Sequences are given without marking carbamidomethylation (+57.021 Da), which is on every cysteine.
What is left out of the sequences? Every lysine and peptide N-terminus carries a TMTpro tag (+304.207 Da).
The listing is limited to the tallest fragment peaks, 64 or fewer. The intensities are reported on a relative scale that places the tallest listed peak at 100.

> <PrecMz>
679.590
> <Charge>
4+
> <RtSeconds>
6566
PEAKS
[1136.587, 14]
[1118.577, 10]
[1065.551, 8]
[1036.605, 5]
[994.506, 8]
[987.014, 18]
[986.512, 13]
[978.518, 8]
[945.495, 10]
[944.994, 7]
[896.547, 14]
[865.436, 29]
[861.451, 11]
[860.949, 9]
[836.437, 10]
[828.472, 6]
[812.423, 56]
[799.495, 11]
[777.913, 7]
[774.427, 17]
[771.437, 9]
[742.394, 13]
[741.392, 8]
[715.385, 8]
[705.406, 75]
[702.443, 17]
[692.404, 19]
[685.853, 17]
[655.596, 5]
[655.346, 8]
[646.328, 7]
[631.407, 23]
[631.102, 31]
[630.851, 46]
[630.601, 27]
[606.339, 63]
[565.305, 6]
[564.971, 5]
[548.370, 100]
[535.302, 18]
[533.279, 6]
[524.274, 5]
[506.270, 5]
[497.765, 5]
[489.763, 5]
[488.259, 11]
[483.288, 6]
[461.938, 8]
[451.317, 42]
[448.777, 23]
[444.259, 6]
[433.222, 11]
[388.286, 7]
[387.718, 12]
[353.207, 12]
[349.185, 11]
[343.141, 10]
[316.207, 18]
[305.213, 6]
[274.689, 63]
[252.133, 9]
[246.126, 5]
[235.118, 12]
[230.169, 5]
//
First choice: TEAVCLSAPHLAS[Phospho]PPAT[Phospho]PK
Conf.: almost certain, 99%
Formula: C101[13C]14H191N25[15N]4O39P2S | Theoretical neutral mass: 2714.3401 Da | Share of listed intensity explained: 65% | Cleavages seen: 13 of 18 | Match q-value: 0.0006 | Residues the ladder does not order: T1-E2, P9-H10, P14-T17
Marked peaks:
  548.370 y2
  705.406 b4
  606.339 b3
  274.689 y2²⁺
  812.423 b13-H3PO4²⁺
  451.317 y1
  865.436 b5
  448.777 y6-H3PO4²⁺
  631.407 y3-H3PO4
  535.302 b2
  316.207 y3-H3PO4²⁺
  702.443 y4-H3PO4
  685.853 b10²⁺
  896.547 y6-H3PO4
  1136.587 b8
  742.394 b11²⁺
  235.118 int. PH
  799.495 y5-H3PO4
  861.451 b14-H3PO4²⁺ isotope
  945.495 b16-H3PO4²⁺ isotope
  1118.577 b8-H2O
  860.949 b14-H3PO4²⁺
  1065.551 b7
  978.518 b6
  741.392 y11-H3PO4²⁺
  944.994 b16-H3PO4²⁺
  777.913 b12²⁺
  305.213 whole tag
  497.765 y6²⁺

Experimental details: Phosphoproteomics runs (pSer/pThr/pTyr) of TMT-labelled multiplexed samples, acquired in several TMT batches, each fractionated before LC-MS. Experimental condition: fraction: 1. Proteins were digested with trypsin. Which fragmentation method? HCD.